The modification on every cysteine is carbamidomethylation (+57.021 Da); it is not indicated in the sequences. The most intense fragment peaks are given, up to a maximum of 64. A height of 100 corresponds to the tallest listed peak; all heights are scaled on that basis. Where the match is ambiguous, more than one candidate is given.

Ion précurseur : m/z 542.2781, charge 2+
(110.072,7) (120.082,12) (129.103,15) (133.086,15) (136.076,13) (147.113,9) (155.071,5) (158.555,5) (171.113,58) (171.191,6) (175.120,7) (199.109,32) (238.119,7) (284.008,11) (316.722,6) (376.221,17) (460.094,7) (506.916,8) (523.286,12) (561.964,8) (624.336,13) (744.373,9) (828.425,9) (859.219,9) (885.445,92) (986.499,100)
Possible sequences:
- PTGGFTFGTAK [almost certain, 99%]
Modifications: none; Monoisotopic mass: 1082.5397 Da; Mass error: +1.8 ppm; Explained intensity: 76%; Source protein: Nuclear pore glycoprotein p62 (NUP62, P37198)
Explained peaks: [(147.113, "y1"), (376.221, "y4"), (523.286, "y5"), (624.336, "y6"), (828.425, "y8"), (885.445, "y9"), (986.499, "y10"), (199.109, "b2"), (129.103, "y1-18"), (238.119, "b3-18"), (171.113, "a2"), (120.082, "Imm-F")]

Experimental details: The sample originates from Homo sapiens. Note that fragmentation was by HCD.